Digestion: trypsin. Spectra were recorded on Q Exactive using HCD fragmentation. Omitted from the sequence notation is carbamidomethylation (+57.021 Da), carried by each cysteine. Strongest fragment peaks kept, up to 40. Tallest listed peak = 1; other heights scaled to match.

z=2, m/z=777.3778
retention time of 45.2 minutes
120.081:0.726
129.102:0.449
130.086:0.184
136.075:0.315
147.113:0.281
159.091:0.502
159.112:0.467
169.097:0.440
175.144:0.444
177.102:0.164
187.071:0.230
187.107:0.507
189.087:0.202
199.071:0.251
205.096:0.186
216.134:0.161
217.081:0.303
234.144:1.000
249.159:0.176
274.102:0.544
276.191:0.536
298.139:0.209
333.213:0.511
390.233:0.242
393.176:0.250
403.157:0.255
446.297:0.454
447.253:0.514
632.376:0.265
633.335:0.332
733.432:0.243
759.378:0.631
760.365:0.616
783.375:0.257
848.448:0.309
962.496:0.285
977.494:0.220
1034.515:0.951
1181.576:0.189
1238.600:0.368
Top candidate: VSEGFGEDTWLVSK
Confidence: secure
Mods: none
Formula: C70H104N16O24
Explained intensity: 66%
Cleavages seen: 11 of 13
Interpreted peaks: 234.144: y2, 1034.515: y9, 120.081: Imm-F, 274.102: int SEG, 333.213: y3, 187.107: b2, 159.091: Imm-W, 159.112: a2, 446.297: y4, 129.102: y1-H2O, 169.097: b2-H2O, 1238.600: y11, 848.448: y7, 217.081: int SE, 147.113: y1, 632.376: y5, 199.071: int SE-H2O, 187.071: int EG, 977.494: y8, 298.139: b3-H2O, 189.087: int SE-CO, 1181.576: y10, 205.096: int GF, 130.086: y1-NH3, 177.102: int GF-CO, 216.134: y2-H2O